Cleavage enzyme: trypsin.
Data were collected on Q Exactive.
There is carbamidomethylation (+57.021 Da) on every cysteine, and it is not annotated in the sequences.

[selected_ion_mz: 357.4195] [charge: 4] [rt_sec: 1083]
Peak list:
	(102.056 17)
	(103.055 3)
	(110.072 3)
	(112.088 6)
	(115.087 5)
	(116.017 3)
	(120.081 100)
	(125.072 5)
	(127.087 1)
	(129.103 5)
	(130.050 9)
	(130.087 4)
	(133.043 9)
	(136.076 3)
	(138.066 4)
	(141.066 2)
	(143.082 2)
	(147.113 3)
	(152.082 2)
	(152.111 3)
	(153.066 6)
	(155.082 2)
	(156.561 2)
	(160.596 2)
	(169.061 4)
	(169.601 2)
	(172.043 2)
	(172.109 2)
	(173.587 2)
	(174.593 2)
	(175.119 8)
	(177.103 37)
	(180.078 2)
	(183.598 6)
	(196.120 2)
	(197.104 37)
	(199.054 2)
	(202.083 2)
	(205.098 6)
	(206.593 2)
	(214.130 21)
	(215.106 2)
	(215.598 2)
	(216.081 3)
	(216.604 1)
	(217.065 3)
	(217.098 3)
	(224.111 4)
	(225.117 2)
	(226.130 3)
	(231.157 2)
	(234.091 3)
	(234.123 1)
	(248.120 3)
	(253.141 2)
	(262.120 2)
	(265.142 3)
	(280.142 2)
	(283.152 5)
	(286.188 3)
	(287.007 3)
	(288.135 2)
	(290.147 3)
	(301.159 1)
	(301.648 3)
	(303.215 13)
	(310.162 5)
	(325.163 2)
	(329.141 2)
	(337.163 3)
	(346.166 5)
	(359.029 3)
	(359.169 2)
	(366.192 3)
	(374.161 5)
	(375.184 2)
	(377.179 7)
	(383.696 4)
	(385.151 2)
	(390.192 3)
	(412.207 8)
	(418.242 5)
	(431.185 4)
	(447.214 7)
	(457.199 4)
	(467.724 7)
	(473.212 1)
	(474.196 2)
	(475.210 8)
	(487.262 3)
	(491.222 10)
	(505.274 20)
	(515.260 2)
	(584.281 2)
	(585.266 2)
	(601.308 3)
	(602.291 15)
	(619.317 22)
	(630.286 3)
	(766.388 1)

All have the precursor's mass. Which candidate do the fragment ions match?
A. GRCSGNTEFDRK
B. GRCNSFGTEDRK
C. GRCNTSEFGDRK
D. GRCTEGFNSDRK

Answer D: GRCTEGFNSDRK. The matched b and y ions number 6 for A, 6 for B, 7 for C and 14 for D.

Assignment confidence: firm
Fragment matches: y1 = 147.113, y2 = 303.215, y2^2+ = 152.111, y3 = 418.242, y4 = 505.274, y4^2+ = 253.141, y5 = 619.317, y5^2+ = 310.162, y6 = 766.388, y6^2+ = 383.696, y7^2+ = 412.207, b2 = 214.130, b3 = 374.161, b4 = 475.210, y1-18 = 129.103, y1-17 = 130.087, y2-17 = 286.188, y4-18 = 487.262, y5-18 = 601.308, y5-17 = 602.291, y5-18^2+ = 301.159, y5-17^2+ = 301.648, y6-17^2+ = 375.184, y8-18^2+ = 467.724, b2-18 = 196.120, b2-17 = 197.104, b4-18 = 457.199, a3 = 346.166, a4 = 447.214, int. GF-28 = 177.103, int. NS = 202.083, int. GF = 205.098, int. FN-28 = 234.123, int. FN = 262.120, int. SDR = 359.169, int. NSDR = 473.212, imm E = 102.056, imm R-17 = 112.088, imm F = 120.081, imm C(cam) = 133.043